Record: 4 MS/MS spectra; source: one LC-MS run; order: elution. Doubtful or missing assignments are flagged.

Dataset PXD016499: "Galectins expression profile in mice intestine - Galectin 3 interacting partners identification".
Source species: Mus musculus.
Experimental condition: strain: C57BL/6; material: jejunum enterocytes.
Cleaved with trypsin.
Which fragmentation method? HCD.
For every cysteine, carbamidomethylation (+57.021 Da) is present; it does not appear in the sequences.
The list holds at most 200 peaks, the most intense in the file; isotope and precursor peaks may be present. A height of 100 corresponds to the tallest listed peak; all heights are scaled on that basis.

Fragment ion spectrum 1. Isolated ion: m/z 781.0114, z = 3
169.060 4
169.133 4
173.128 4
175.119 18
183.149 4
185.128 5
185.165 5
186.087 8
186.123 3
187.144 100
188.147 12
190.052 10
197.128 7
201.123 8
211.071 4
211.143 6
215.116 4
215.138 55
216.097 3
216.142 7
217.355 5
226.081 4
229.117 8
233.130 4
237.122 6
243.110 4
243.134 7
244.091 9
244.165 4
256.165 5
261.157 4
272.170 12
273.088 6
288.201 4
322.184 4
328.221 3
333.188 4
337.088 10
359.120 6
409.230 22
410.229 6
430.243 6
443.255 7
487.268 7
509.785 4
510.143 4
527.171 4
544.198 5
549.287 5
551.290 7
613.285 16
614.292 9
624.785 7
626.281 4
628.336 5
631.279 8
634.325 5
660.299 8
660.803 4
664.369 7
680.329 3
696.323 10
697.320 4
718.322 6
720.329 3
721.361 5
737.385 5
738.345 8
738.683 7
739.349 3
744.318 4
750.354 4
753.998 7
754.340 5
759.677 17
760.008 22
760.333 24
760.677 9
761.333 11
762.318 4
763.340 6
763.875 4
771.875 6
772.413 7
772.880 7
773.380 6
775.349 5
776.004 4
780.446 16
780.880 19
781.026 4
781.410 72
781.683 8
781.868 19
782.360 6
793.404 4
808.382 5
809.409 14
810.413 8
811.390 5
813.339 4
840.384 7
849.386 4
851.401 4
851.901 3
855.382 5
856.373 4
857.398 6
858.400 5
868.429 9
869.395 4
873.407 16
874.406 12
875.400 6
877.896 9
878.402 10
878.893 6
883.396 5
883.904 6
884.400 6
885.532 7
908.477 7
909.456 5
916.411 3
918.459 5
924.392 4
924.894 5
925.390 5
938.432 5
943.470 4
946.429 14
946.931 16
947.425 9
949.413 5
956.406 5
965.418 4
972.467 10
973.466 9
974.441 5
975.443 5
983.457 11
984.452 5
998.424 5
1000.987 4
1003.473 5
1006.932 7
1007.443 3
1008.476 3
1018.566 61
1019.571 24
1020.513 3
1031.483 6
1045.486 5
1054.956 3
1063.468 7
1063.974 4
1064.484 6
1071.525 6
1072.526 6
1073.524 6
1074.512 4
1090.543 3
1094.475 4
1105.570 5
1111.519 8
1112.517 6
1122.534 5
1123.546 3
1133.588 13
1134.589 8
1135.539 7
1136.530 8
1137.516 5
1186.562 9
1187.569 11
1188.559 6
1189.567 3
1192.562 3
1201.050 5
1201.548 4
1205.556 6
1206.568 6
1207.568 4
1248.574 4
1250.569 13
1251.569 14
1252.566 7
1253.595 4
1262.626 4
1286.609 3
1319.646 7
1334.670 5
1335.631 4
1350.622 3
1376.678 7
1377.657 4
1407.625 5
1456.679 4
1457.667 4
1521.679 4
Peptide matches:
1) (ac)-M(ox)M(ox)IHGFQSSHQDFSFGPWK: 90%
PTMs: acetylation on the N-terminus, oxidation on M1 and oxidation on M2 | Explained intensity: 14% | Order not shown by the fragments: F6-S9, W18-K19
Annotated peaks:
y2	333.188
y3	430.243
y4	487.268
y5	634.325
y6	721.361
y7	868.429
y8	983.457
y9	1111.519
y10	1248.574
y10^2+	624.785
y14^2+	849.386
y15^2+	877.896
y16^2+	946.429
b1	190.052
b2	337.088
y7-17	851.401
y9-17	1094.475
y14-18^2+	840.384
y15-17^2+	869.395
b2-64	273.088
b7-64	855.382
p-64^3+	759.677
p-64^3+ isotope	760.008
y15^2+ isotope	878.402
y16^2+ isotope	946.931
y16^2+ 2nd isotope	947.425
y8 isotope	984.452
Further peaks fit a co-eluting peptide: GQNEDPGSLLTQFR (2+, m/z 781.38): y1 175.119, b2 186.087, y2 322.184, b5 544.198, y4 551.290, y9 1018.566, b11 1112.517, y10 1133.588, y11 1262.626, y12 1376.678

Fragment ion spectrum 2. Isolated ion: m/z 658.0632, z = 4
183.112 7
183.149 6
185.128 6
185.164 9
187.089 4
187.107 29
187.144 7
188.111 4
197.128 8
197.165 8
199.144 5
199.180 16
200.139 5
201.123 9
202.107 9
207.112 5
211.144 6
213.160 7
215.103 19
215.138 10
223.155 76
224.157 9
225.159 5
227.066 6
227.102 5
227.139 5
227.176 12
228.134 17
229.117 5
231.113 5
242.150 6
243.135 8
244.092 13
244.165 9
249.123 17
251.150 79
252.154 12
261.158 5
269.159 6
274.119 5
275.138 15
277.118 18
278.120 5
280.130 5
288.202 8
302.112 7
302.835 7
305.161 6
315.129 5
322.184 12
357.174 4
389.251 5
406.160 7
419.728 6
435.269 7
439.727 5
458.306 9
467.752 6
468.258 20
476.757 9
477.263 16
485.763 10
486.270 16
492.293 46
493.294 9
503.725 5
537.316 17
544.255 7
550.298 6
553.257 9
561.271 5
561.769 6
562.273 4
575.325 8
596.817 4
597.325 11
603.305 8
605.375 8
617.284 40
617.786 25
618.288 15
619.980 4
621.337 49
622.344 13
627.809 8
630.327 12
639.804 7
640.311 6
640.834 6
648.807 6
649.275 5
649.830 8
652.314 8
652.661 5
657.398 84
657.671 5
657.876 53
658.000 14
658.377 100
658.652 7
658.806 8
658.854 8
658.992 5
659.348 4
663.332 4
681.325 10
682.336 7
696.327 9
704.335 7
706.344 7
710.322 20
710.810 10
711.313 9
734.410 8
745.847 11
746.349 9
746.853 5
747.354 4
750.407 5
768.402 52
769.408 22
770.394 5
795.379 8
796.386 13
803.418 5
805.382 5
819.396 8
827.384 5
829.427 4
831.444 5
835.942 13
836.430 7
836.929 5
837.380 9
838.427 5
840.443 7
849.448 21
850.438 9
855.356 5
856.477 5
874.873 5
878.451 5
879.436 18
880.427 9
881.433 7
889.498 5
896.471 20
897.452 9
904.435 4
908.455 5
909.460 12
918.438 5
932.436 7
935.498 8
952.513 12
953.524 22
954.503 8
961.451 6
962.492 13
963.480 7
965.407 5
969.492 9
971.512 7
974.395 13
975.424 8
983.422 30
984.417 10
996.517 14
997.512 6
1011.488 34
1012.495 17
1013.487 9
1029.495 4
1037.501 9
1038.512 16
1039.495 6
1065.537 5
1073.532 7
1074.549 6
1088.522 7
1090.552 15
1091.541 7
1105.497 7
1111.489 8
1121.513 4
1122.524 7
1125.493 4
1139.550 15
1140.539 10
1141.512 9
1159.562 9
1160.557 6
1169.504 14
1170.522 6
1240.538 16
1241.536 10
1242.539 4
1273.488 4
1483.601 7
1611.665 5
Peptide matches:
1) HIPSSMEHSVQWAQDQFEGLFR: 99%
PTMs: none | Explained intensity: 31% | Order not shown by the fragments: H1-I2, S4-S9, F21-R22
Annotated peaks:
y2	322.184
y3	435.269
y4	492.293
y5	621.337
y6	768.402
y7	896.471
y8	1011.488
y9	1139.550
y19^2+	1141.512
b2	251.150
b9^2+	503.725
b10	1105.497
b10^2+	553.257
b11^2+	617.284
b12^2+	710.322
b13^2+	745.847
y2-17	305.161
y7-18	878.451
y7-17	879.436
y7-18^2+	439.727
y9-18	1121.513
y9-17	1122.524
y9-18^2+	561.271
y9-17^2+	561.769
b10-18^2+	544.255
a2	223.155
AQD internal	315.129
a2 isotope	224.157
b2 isotope	252.154
y4 isotope	493.294
y9-17^2+ isotope	562.273
b11^2+ isotope	617.786
b11^2+ 2nd isotope	618.288
y5 isotope	622.344
b13^2+ isotope	746.349
b13^2+ 2nd isotope	746.853
b13^2+ 3rd isotope	747.354
y6 isotope	769.408
y8 isotope	1012.495

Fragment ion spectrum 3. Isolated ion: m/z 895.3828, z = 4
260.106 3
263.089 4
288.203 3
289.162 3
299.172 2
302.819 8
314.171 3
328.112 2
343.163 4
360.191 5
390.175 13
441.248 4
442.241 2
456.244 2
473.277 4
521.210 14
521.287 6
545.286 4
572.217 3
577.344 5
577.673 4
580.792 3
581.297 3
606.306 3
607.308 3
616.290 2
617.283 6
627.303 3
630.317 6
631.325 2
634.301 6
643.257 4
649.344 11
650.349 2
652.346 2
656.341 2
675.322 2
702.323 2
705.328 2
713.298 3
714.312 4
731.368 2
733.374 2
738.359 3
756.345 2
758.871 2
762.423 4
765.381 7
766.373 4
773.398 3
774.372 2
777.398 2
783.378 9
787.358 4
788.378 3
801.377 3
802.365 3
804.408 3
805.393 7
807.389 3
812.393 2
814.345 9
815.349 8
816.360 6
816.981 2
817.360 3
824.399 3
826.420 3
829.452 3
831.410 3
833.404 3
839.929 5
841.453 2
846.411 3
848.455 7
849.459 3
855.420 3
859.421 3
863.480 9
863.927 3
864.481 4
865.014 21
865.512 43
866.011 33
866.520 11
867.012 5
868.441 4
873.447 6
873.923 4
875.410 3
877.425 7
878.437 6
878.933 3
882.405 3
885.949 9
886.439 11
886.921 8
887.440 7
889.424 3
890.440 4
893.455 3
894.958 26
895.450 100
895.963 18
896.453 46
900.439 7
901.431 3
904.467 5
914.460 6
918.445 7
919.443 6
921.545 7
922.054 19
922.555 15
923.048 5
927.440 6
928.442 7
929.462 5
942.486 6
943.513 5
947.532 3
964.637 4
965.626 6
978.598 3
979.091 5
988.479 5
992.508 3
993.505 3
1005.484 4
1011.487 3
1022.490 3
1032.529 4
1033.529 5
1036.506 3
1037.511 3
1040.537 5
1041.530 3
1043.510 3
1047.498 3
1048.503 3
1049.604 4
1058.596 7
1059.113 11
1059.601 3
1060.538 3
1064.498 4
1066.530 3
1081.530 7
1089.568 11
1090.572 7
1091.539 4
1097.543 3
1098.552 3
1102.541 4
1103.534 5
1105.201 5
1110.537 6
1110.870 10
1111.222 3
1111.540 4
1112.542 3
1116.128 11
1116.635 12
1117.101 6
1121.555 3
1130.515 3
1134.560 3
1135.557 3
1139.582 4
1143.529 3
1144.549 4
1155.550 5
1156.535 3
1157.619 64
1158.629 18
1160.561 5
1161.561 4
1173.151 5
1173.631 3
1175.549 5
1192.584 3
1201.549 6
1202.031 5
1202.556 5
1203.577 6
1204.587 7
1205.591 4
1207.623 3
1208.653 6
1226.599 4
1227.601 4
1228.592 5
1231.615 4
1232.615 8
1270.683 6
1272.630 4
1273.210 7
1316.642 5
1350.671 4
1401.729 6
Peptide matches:
1) MMLPPECGDLLM(ox)EEYM(ox)GDTEDPETLQAQFR: 30%
2) M(ox)M(ox)LPPECGDLLMEEYMGDTEDPETLQAQFR: 10%
3) MM(ox)LPPECGDLLM(ox)EEYMGDTEDPETLQAQFR: 5%
4) MM(ox)LPPECGDLLMEEYM(ox)GDTEDPETLQAQFR: 5%
Too few site-determining ions to place the modification firmly.
Annotated peaks (first sequence):
y4	521.287
y5	649.344
y6	762.423
y7	863.480
y8	992.508
y9	1089.568
y9^2+	545.286
y10	1204.587
b2	263.089
y5 isotope	650.349
y7 isotope	864.481
y8 isotope	993.505
y9 isotope	1090.572
y10 isotope	1205.591

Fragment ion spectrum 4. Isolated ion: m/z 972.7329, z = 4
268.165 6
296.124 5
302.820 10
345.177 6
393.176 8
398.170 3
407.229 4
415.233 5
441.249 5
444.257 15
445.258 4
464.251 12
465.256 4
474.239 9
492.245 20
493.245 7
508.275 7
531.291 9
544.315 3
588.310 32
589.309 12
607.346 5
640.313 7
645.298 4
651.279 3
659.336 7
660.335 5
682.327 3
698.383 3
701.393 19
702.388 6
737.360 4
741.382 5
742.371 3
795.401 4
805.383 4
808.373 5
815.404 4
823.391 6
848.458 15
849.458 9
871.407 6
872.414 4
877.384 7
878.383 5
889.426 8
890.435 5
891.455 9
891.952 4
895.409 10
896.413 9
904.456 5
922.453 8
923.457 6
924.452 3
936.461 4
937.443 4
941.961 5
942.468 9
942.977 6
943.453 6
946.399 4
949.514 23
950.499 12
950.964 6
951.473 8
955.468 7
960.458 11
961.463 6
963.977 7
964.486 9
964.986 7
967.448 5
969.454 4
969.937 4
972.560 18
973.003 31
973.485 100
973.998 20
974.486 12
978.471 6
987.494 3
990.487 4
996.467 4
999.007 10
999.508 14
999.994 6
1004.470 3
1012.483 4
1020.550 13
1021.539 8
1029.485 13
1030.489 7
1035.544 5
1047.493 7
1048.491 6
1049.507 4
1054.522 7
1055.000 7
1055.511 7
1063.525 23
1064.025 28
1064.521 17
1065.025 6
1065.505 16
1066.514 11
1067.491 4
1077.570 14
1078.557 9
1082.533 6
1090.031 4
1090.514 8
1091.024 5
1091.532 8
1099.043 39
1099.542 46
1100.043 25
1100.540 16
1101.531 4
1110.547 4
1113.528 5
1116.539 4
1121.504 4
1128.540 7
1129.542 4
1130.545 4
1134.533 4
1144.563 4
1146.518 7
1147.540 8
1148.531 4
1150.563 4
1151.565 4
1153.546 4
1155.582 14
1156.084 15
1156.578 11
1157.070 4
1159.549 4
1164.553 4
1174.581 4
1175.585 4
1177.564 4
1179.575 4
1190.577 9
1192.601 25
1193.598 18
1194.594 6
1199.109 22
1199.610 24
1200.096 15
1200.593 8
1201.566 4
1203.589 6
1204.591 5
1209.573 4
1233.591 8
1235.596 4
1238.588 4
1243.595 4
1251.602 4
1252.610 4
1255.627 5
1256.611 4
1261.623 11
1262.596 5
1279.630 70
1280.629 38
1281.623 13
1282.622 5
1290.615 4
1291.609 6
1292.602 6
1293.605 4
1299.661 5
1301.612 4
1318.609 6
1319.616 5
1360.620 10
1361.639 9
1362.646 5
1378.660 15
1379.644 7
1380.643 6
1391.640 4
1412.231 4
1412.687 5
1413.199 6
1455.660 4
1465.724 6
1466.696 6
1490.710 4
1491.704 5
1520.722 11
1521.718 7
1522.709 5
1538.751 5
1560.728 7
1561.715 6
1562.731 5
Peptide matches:
1) GIPFPVGM(ox)YSPESLSLAENTSNVRDDDIFIVTYPK: 90%
PTMs: oxidation on M8 | Explained intensity: 30% | Order not shown by the fragments: G1-P3, P5-M8, P11-E12, N19-T20, S21-V23, R24-I30, Y33-K35
Annotated peaks:
y3	407.229
y4	508.275
y5	607.346
y12^2+	741.382
y15^2+	891.455
y17^2+	999.007
y18^2+	1063.525
y19^2+	1099.043
y20^2+	1155.582
y21^2+	1199.109
y22^2+	1255.627
b3	268.165
b4	415.233
b8	815.404
b9	978.471
b10	1065.505
b12	1291.609
b14	1491.704
y17-17^2+	990.487
y18-18^2+	1054.522
y18-17^2+	1055.000
y19-18^2+	1090.031
y19-17^2+	1090.514
y21-17^2+	1190.577
b9-18	960.458
b10-18	1047.493
b11-18	1144.563
b13-18	1360.620
b15-18	1560.728
PFPV internal	441.249
PVGM(ox)YS internal	651.279
y15^2+ isotope	891.952
b9-18 isotope	961.463
y17^2+ isotope	999.508
b10-18 isotope	1048.491
y18-17^2+ isotope	1055.511
y18^2+ isotope	1064.025
y18^2+ 2nd isotope	1064.521
y18^2+ 3rd isotope	1065.025
b10 isotope	1066.514
y19-17^2+ isotope	1091.024
y19-17^2+ 2nd isotope	1091.532
y19^2+ isotope	1099.542
y19^2+ 2nd isotope	1100.043
y19^2+ 3rd isotope	1100.540
y20^2+ isotope	1156.084
y20^2+ 2nd isotope	1156.578
y20^2+ 3rd isotope	1157.070
y21^2+ isotope	1199.610
b12 isotope	1292.602
b12 2nd isotope	1293.605